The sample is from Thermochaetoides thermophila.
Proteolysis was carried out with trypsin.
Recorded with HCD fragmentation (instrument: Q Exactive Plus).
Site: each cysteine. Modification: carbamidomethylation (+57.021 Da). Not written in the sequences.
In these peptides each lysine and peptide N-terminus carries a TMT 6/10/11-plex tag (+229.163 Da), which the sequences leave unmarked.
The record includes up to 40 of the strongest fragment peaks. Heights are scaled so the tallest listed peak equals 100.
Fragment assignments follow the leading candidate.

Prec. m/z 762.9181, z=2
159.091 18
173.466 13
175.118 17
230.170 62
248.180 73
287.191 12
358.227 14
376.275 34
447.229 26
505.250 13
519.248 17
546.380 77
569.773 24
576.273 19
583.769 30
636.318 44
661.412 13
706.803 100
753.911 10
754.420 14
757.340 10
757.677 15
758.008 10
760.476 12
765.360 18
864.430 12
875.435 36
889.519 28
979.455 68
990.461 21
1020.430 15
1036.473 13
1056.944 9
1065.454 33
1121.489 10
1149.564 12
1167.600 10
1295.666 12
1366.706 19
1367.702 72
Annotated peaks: cleaved tag = 230.170, b1 = 287.191, b2 = 358.227, y1 = 376.275, y3 = 546.380, b4 = 636.318, y4 = 661.412, parent-H2O++ = 753.911, y5 = 760.476, b5 = 765.360, b6 = 864.430, y6 = 889.519, b7 = 979.455, b8 = 1036.473, b9 = 1149.564, y8 = 1167.600
Candidate sequences:
- GAYDEVDGLK | confident
Mods: only the fixed ones | Chemical formula: C62[13C]8H111N13[15N]2O22 | Calculated mass: 1523.8237 Da | Matched intensity: 41% | Bond coverage: 8 of 9 | From protein: Dienelactone hydrolase domain-containing protein (CTHT_0013300, G0S1E4)